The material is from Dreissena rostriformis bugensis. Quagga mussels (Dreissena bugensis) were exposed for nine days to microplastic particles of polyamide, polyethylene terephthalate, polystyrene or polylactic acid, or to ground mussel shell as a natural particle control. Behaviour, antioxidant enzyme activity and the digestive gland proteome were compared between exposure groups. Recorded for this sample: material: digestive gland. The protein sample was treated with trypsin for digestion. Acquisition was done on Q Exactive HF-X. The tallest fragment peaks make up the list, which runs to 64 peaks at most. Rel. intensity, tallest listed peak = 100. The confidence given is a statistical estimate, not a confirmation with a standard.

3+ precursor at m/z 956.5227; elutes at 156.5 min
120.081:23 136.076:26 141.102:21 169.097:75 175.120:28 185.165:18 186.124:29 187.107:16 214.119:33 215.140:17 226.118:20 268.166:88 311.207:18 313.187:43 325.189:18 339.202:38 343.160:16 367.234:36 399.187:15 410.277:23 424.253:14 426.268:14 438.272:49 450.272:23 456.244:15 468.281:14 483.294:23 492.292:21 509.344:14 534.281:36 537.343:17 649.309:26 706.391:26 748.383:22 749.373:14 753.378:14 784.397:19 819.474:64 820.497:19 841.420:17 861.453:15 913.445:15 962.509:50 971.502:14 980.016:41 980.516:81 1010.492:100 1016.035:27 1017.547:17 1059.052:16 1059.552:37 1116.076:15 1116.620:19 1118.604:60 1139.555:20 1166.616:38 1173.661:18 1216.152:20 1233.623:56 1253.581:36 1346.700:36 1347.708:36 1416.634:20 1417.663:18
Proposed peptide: GLPAVVTISAPATETLIDGVTLVDAC(+57.02)KR
Conf.: very strong
Modifications: carbamidomethylation on C26 | Formula: C125H215N33O41S | Calculated mass: 2866.5474 Da | Precursor mass error: -0.4 ppm | Bonds covered: 15 of 27 | Source protein: Hcy-binding domain-containing protein (DPMN_160246, A0A9D4INK9) | Position in protein: 172-199 | Order not fixed by the main ion series: G1-P3, T7-I8, S9-A10, P11-L16, G19-V20, A25-K27
Interpreted peaks:
- y1, 175.120
- b3, 268.166
- a4, 311.207
- b4, 339.202
- internal PAVV, 367.234
- internal PATE, 399.187
- a5, 410.277
- b5, 438.272
- internal PAVVT, 468.281
- a6, 509.344
- y4, 534.281
- b6, 537.343
- y5, 649.309
- y6, 748.383
- b9-H2O, 820.497
- y7, 861.453
- y8, 962.509
- y18-NH3++, 971.502
- y18++, 980.016
- y18++ isotope, 980.516
- y20++, 1059.052
- y20++ isotope, 1059.552
- y10, 1118.604
- y11, 1233.623
- y12, 1346.700
- y12 isotope, 1347.708